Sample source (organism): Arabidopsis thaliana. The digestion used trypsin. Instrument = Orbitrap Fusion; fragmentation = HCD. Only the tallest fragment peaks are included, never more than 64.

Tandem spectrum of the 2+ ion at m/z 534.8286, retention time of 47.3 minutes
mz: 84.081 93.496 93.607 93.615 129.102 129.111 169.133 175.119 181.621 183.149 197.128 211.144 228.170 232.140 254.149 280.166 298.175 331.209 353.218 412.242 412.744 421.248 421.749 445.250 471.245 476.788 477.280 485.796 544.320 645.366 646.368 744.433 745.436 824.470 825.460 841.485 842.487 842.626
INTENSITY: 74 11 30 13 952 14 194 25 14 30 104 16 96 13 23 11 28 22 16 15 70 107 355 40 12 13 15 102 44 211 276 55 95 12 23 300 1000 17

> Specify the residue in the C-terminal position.
Arginine, symbol R.

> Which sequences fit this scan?
VKPVTVNVGR
Posterior probability: 99%

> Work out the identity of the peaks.
| m/z | ion |
|---|---|
| 84.08 | imm(K-NH3) |
| 175.12 | y1 |
| 211.14 | b2-NH3 |
| 228.17 | b2 |
| 232.14 | y2 |
| 280.17 | int(PVT-H2O) |
| 298.18 | int(PVT) |
| 331.21 | y3 |
| 412.24 | y8-H2O++ |
| 421.25 | y8++ |
| 445.25 | y4 |
| 544.32 | y5 |
| 645.37 | y6 |
| 744.43 | y7 |
| 841.49 | y8 |

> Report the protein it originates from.
Putative DEAD-box ATP-dependent RNA helicase 43 (RH43, Q9SZB4), residues 307 to 316; it is shared, with other genes numbering 6.

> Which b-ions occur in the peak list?
b2.

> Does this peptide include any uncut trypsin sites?
There are none.